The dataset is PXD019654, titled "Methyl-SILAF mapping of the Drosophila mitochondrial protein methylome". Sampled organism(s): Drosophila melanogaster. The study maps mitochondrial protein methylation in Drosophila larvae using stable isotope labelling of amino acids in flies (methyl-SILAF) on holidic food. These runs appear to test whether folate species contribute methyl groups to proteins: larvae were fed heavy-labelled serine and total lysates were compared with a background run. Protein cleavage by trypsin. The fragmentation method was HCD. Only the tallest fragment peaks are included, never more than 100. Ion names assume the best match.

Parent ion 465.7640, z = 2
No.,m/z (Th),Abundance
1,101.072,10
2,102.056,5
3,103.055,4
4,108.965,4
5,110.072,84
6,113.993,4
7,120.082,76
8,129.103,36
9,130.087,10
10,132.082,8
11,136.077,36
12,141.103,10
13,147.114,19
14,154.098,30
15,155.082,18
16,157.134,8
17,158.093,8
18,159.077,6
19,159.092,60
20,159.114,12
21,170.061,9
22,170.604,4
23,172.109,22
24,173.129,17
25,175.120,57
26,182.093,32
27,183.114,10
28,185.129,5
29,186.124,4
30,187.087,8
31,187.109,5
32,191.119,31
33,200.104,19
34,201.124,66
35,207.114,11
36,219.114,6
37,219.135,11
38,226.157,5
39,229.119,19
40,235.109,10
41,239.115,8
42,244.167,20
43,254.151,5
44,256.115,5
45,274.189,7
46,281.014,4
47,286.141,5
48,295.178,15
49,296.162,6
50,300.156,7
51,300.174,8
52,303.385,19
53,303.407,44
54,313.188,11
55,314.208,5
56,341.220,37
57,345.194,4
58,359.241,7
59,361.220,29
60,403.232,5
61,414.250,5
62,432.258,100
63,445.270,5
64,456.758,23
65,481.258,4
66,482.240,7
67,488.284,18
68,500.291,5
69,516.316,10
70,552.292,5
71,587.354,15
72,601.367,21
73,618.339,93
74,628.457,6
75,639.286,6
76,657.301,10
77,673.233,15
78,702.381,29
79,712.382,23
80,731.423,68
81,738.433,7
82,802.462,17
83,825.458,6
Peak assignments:
- 175.120: y1 +R
- 274.189: y2 +V
- 361.220: y3 +S
- 432.258: y4 +A
- 618.339: y5 +W
- 731.423: y6 +L
- 802.462: y7 +A
- 200.104: b2 +QA
- 313.188: b3 +L
- 158.093: y1-NH3
- 414.250: y4-H2O
- 182.093: b2-H2O
- 295.178: b3-H2O
- 296.162: b3-NH3
- 481.258: b4-H2O
- 482.240: b4-NH3
- 552.292: b5-H2O
- 101.072: a1
- 172.109: a2
- 456.758: precursor-H2O²⁺
- 159.092: immonium W
Shortlist:
1. QALWASVR, almost certain, 99%
PTMs: none
Elemental formula: C42H67N13O11
Precursor mass error: +5.5 ppm
Matched intensity: 39%
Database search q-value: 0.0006
Peptide ends: one end was not made by the enzyme
Order not fixed by the main ion series: none